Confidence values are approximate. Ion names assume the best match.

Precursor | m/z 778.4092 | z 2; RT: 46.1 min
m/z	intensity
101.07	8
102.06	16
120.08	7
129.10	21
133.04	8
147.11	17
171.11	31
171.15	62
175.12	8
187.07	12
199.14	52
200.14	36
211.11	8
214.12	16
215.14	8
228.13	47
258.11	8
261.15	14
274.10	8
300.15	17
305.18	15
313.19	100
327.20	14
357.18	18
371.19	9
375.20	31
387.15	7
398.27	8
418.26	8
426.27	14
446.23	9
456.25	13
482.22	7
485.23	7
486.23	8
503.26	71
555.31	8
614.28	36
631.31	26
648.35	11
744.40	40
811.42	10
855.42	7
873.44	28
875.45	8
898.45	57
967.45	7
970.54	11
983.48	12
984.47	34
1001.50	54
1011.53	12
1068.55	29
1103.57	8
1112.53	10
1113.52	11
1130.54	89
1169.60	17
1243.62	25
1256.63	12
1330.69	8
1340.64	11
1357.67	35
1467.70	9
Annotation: 147.11 (y1), 261.15 (y2), 375.20 (y3), 446.23 (y4), 503.26 (y5), 631.31 (y6), 744.40 (y7), 873.44 (y8), 1001.50 (y9), 1130.54 (y10), 1243.62 (y11), 1357.67 (y12), 199.14 (b2), 313.19 (b3), 426.27 (b4), 555.31 (b5), 129.10 (y1-H2O), 486.23 (y5-NH3), 614.28 (y6-NH3), 855.42 (y8-H2O), 983.48 (y9-H2O), 984.47 (y9-NH3), 1112.53 (y10-H2O), 1113.52 (y10-NH3), 1340.64 (y12-NH3), 171.15 (a2), 398.27 (a4), 200.14 (internal NL-CO), 214.12 (internal VN), 228.13 (internal NL), 258.11 (internal EQ), 327.20 (internal VNL), 357.18 (internal NLE), 371.19 (internal LEQ), 387.15 (internal EQE), 456.25 (internal VNLE), 485.23 (internal NLEQ), 101.07 (immonium Q), 102.06 (immonium E)
Peptide candidates:
  VVNLEQELQGANNK (99%)
Mods: none
Theoretical neutral mass: 1554.8002 Da
Cleavages seen: 12 of 13
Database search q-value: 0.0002
Source protein: Major antigen-like (LOC116302482, A0A6P8ILJ0)
Precursor neutral mass: 1554.804 Da
Order taken from the database: none

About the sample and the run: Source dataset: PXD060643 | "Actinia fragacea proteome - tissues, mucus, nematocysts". The sample is from Actinia fragacea. Sample conditions: material: nematocysts; extract: SDT buffer protein extract, trypsin digest. Proteins were proteolysed with trypsin. MS used: Q Exactive HF.